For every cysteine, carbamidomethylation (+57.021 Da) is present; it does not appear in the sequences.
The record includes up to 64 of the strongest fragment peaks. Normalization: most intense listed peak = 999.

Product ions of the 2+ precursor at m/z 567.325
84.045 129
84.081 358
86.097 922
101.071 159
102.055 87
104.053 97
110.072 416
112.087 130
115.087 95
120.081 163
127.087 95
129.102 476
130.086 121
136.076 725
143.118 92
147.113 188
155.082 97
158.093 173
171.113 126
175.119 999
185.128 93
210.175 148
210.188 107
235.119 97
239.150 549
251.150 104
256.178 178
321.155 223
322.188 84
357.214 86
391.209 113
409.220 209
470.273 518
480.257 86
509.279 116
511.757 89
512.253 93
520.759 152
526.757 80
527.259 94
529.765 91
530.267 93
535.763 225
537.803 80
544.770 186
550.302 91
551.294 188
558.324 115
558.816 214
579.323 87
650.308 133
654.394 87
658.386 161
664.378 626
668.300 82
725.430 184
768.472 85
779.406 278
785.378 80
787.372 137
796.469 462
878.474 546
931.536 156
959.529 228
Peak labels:
175.119: y1 +R
409.220: y3 +AY
480.257: y4 +A
551.294: y5 +A
664.378: y6 +L
779.406: y7 +D
878.474: y8 +V
256.178: b2 +VR
470.273: b4 +VD
654.394: b6 +LA
725.430: b7 +A
796.469: b8 +A
959.529: b9 +Y
158.093: y1-NH3
321.155: y2-NH3
391.209: y3-H2O
509.279: y9-NH3++
239.150: b2-NH3
768.472: a8
931.536: a9
558.324: parent-H2O++
558.816: parent-NH3++
185.128: internal LA
86.097: imm L/I
112.087: imm R-NH3
136.076: imm Y
Peptide call: VRVDLAAAYR
Confidence in the match: very strong
Alternative assignments: none
Mods: none
Formula: C50H84N16O14
Calculated mass: 1132.6353 Da
Intensity explained: 61%
Cleavages seen: 8 of 9
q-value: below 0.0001
Species: Cupriavidus necator
Precursor neutral mass: 1132.635 Da

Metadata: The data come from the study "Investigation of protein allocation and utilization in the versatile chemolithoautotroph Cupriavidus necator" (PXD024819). Taxon: Cupriavidus necator H16. Sample details: strain: H16 (DSM 428); genome: GCA_000009285.2; material: whole cells; setting: chemostat steady state; medium: minimal medium, ammonium limitation (fructose carbon source); dilution rate: 0.25 per hour. The protease used was trypsin. The spectra come from Q Exactive HF, and fragmentation was by HCD.